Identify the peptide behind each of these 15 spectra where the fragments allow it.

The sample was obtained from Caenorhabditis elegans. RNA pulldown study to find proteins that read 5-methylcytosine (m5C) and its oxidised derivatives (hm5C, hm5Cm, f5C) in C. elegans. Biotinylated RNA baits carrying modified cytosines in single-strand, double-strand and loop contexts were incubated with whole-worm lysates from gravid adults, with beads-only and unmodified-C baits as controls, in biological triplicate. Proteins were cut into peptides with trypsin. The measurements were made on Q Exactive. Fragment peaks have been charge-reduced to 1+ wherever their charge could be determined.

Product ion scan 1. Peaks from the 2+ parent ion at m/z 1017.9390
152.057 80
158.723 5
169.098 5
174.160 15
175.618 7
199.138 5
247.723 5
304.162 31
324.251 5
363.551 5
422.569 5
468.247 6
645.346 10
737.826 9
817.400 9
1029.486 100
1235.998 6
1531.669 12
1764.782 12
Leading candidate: EWTSGPC[+57.0215]STPDGDIIDER - highly likely, 90%
Calculated mass: 2033.8636 Da; Bonds covered: 5 of 17; Source protein: Probable ATP-dependent RNA helicase spindle-E (ythc-2, Q20644)
Annotation:
y(9): 1029.49
y(2): 304.16
y(14): 1531.67
y(13)²⁺: 737.83
y(7): 817.40

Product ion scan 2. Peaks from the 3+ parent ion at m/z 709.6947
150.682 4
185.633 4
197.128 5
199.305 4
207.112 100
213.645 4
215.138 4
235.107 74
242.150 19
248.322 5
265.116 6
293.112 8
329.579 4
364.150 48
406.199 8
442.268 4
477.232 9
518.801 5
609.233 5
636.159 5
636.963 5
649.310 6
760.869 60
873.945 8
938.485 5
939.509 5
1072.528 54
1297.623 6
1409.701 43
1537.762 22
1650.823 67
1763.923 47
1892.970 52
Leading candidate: AYELIQISHPDDREALEK - highly likely, 90%
Calculated mass: 2126.0644 Da; Bonds covered: 6 of 17; Source protein: Acetyl-CoA hydrolase (CELE_ZK1320.9, Q09657)
Annotation:
a(2): 207.11
b(2): 235.11
b(13)-H2O²⁺: 760.87
y(9): 1072.53
y(16): 1892.97
b(3): 364.15
y(15): 1763.92
y(12): 1409.70
y(13): 1537.76
int. IQ: 242.15
b(4): 477.23
y(15)-NH3²⁺: 873.95
int. YEL: 406.20
int. YE: 293.11
int. YE-CO: 265.12
y(16)-NH3²⁺: 938.49
y(4)-H2O: 442.27

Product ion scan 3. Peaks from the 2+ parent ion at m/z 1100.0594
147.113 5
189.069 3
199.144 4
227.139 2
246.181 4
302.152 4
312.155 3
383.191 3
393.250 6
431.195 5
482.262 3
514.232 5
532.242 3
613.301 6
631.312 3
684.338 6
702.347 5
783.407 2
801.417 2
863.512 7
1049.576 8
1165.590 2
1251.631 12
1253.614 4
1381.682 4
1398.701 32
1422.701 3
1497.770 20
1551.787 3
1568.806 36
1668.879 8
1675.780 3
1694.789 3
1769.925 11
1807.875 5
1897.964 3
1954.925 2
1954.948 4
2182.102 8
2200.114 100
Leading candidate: MGIETVAVFSDADRNSLFVK - almost certain, 99%
Calculated mass: 2198.1042 Da; Bonds covered: 13 of 19; Source protein: Methylcrotonoyl-CoA carboxylase subunit alpha, mitochondrial (mccc-1, O45430)
Annotation:
y(14): 1568.81
y(12): 1398.70
y(13): 1497.77
y(11): 1251.63
y(9): 1049.58
y(7): 863.51
b(6)-H2O: 613.30
b(7)-H2O: 684.34
y(3): 393.25
b(5)-H2O: 514.23
y(1): 147.11
b(4): 431.20
b(7): 702.35
b(3): 302.15
y(2): 246.18
y(12)-NH3: 1381.68
b(5): 532.24
y(17): 1897.96
y(14)-NH3: 1551.79
b(2): 189.07
b(16)-H2O: 1675.78
b(6): 631.31
b(8)-H2O: 783.41
b(8): 801.42

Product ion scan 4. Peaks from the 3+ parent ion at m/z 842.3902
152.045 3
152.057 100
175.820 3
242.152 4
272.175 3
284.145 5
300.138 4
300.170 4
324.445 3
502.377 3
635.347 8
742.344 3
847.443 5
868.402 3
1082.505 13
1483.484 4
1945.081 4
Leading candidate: WLVDNDEELDTIDVNELDSYK - about even, 60%; alternatively anything else - about even, 40%
Annotation:
y(9): 1082.51
b(2): 300.17
a(2): 272.18
y(7): 868.40

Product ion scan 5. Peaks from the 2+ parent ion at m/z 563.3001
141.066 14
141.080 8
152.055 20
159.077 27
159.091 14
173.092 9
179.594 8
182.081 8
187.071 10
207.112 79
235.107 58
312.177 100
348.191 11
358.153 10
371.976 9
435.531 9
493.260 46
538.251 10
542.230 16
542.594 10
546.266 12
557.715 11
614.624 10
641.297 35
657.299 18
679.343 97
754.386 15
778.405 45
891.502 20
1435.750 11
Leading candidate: YAIVWGTSTK - highly likely, 90%
Calculated mass: 1124.5866 Da; Bonds covered: 4 of 9; Source protein: Uncharacterized GTP-binding protein C02F5.3 (C02F5.3, P34280)
Annotation:
y(6): 679.34
a(2): 207.11
b(2): 235.11
y(5): 493.26
y(7): 778.41
int. GT: 159.08
y(8): 891.50
int. GT-H2O: 141.07
imm(W): 159.09
b(3): 348.19

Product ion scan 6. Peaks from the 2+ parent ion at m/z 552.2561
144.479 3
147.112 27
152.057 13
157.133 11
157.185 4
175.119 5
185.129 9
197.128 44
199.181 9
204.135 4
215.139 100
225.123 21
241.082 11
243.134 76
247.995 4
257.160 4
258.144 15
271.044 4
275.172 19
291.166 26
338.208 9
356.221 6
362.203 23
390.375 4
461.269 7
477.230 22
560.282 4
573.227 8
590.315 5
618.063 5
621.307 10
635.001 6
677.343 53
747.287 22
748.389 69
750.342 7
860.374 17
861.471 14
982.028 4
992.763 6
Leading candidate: [-17.0265]-QLEEC[+57.0215]VASGK - almost certain, 99%
Calculated mass: 1102.4965 Da; Bonds covered: 8 of 9; Source protein: DUF19 domain-containing protein (CELE_K10C2.8, A3FPI6)
Annotation:
a(2): 197.13
y(1): 147.11
y(3): 291.17
y(4): 362.20
b(2): 225.12
int. VAS: 258.14
y(6): 621.31
y(5): 461.27
y(7): 750.34
y(2): 204.14

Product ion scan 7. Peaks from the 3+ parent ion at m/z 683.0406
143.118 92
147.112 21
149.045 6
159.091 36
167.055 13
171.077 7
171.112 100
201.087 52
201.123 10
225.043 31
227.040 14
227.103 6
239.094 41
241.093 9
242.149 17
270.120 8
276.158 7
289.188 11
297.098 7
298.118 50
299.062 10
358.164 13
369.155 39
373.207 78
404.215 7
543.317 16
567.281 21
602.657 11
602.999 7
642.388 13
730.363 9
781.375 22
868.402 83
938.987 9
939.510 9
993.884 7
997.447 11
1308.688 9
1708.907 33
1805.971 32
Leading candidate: AVAPSSLISHDDLVVGLPEK - highly likely, 90%
Calculated mass: 2046.0997 Da; Bonds covered: 9 of 19; Source protein: Nuclear anchorage protein 1 (anc-1, Q9N4M4)
Annotation:
b(2): 171.11
a(2): 143.12
y(3): 373.21
y(16): 1708.91
y(17): 1805.97
y(1): 147.11
b(3): 242.15
y(5): 543.32
y(6): 642.39
y(17)³⁺: 602.66
int. SL: 201.12
y(18)²⁺: 938.99
y(12): 1308.69
y(2): 276.16
int. PE: 227.10

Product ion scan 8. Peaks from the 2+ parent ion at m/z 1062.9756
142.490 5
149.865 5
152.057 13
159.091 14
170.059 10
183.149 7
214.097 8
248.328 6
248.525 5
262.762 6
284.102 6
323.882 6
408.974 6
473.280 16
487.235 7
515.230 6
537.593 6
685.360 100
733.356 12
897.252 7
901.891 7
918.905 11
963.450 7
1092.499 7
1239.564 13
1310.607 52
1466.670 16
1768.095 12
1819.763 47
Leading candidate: WNPTC[+57.0215]GVAFEYDPDNALR - highly likely, 90%
Calculated mass: 2123.9371 Da; Bonds covered: 7 of 17; Source protein: DNA-directed RNA polymerase RpoA/D/Rpb3-type domain-containing protein (rpb-3, Q93338)
Annotation:
y(6): 685.36
y(11): 1310.61
b(16)-H2O: 1819.76
y(13): 1466.67
y(4): 473.28
imm(W): 159.09
y(10): 1239.56
y(8): 963.45
y(9): 1092.50
b(2)-NH3: 284.10
int. PTC[+57.0215]GV: 515.23

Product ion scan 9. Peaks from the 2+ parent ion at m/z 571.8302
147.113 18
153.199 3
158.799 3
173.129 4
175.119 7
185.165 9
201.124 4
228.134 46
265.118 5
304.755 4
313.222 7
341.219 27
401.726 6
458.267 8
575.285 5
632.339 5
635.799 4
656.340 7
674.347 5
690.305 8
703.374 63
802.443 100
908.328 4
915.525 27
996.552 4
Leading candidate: GGIIVADRVDK - almost certain, 99%
Calculated mass: 1141.6455 Da; Bonds covered: 5 of 10; Source protein: 26S proteasome non-ATPase regulatory subunit 1 (rpn-2, Q18115)
Annotation:
y(7): 802.44
y(6): 703.37
b(3): 228.13
b(4): 341.22
y(8): 915.53
y(1): 147.11
y(8)²⁺: 458.27
a(4): 313.22
y(7)²⁺: 401.73
y(5): 632.34
b(10): 996.55

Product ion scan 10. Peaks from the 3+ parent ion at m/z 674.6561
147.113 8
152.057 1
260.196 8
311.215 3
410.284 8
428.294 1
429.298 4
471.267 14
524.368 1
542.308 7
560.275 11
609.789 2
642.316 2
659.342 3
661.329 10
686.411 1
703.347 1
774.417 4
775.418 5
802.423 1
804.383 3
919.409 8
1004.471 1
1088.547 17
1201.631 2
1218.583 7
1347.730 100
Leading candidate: VRNFGEVDSVDMMAPGAAR - highly likely, 90%
Calculated mass: 2020.9459 Da; Bonds covered: 7 of 18; Source protein: RRM domain-containing protein (sup-46, Q9XVS2)
Annotation:
y(5): 471.27
y(9): 919.41
b(11): 1218.58
y(6): 542.31
y(8): 804.38
b(11)²⁺: 609.79
b(9): 1004.47
b(7): 802.42
b(6): 703.35

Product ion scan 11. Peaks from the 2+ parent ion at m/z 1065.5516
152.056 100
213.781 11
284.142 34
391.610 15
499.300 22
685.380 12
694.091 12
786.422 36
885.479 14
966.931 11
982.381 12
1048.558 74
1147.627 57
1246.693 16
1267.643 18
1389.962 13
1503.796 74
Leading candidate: GDINQVEQVVYVTWVQPR - highly likely, 90%
Calculated mass: 2129.0906 Da; Bonds covered: 7 of 17; Source protein: 26S proteasome non-ATPase regulatory subunit 13 (rpn-9, Q22253)
Annotation:
y(8): 1048.56
y(12): 1503.80
y(9): 1147.63
y(6): 786.42
y(4): 499.30
y(10): 1246.69
y(5): 685.38

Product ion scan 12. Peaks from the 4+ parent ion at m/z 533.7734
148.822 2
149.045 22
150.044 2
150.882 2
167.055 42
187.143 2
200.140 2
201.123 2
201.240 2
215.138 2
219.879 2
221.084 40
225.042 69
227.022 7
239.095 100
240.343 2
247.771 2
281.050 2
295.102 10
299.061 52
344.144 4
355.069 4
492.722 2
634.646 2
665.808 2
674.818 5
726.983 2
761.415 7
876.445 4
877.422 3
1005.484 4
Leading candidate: AKLEQTLDDLEDSLEREK - highly likely, 90%
Calculated mass: 2131.0645 Da; Bonds covered: 5 of 17; Source protein: Myosin-4 (unc-54, P02566)
Annotation:
y(6): 761.42
y(11)²⁺: 674.82
y(8): 1005.48
y(7): 876.45
b(2): 200.14
y(11)-H2O²⁺: 665.81

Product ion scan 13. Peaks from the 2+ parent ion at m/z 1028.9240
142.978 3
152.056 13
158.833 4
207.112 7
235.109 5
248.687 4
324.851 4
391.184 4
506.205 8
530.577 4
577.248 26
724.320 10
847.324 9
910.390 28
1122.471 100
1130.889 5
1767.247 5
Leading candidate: YANNDEDLPDWFADDEK - highly likely, 90%
Calculated mass: 2055.8334 Da; Bonds covered: 7 of 16; Source protein: Putative rRNA methyltransferase (CELE_H06I04.3, Q9N5N9)
Annotation:
y(9): 1122.47
y(7): 910.39
y(5): 577.25
y(6): 724.32
y(4): 506.21
a(2): 207.11
b(2): 235.11
y(3): 391.18

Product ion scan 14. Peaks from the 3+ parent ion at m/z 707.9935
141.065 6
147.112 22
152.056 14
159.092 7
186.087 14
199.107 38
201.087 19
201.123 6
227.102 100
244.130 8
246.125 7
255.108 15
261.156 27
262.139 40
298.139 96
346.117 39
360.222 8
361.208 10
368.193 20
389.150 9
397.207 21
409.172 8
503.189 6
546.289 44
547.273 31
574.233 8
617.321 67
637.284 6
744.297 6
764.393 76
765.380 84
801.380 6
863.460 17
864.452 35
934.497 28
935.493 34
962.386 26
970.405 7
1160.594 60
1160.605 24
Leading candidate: ANC[+57.0215]IDSTAEPEAVFAGEVNK - almost certain, 99%
Calculated mass: 2120.9684 Da; Bonds covered: 12 of 19; Source protein: rRNA 2'-O-methyltransferase fibrillarin (fib-1, Q22053)
Annotation:
int. EP: 227.10
int. AEP: 298.14
y(7): 764.39
y(6): 617.32
y(11): 1160.59
y(5): 546.29
b(3): 346.12
int. EP-CO: 199.11
y(9): 934.50
y(2): 261.16
b(9): 962.39
y(1): 147.11
int. PEAV: 397.21
int. AE: 201.09
y(8): 863.46
b(2): 186.09
int. C[+57.0215]ID: 389.15
y(2)-NH3: 244.13
y(3): 360.22
b(5): 574.23
b(7)-H2O: 744.30
int. NC[+57.0215]ID: 503.19

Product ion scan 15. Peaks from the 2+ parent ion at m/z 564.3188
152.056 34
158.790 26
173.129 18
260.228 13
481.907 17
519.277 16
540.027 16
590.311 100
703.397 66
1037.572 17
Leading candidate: [-17.0265]-QISLLASEGVK - highly likely, 90%
Calculated mass: 1126.6234 Da; Bonds covered: 3 of 10; Source protein: Probable arginine--tRNA ligase, cytoplasmic (rars-1, Q19825)
Annotation:
y(6): 590.31
y(7): 703.40
y(5): 519.28